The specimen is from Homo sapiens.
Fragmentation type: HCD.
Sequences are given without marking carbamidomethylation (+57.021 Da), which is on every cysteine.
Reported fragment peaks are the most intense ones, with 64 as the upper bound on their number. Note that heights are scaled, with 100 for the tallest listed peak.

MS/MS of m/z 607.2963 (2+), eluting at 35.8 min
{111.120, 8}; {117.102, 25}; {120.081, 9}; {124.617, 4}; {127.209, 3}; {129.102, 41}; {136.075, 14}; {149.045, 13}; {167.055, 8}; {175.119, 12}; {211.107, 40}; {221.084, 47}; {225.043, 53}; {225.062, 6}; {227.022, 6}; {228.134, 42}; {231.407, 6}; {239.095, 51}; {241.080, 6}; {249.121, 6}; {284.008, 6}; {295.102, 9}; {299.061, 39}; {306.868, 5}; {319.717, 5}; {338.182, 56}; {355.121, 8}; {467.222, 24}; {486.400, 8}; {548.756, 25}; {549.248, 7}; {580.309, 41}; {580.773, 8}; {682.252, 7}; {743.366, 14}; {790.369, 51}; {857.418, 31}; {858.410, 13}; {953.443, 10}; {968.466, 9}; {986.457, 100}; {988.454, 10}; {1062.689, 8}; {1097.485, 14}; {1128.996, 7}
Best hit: VQENYLEYR
Probability: 0.99
Molecular formula: C54H80N14O18; Monoisotopic mass: 1212.5775 Da; Mass error: +0.4 ppm; Intensity explained: 46%; Bond coverage: 7 of 8; Neutral mass: 1212.578 Da; Order not fixed by the main ion series: V1-Q2
Ions assigned:
136.075	immonium Y
175.119	y(1)+
211.107	b(2)-NH3+
228.134	b(2)+
338.182	y(2)+
467.222	y(3)+
548.756	y(8)-H2O++
549.248	y(8)-NH3++
580.309	y(4)+
743.366	y(5)+
857.418	y(6)+
986.457	y(7)+
1097.485	y(8)-NH3+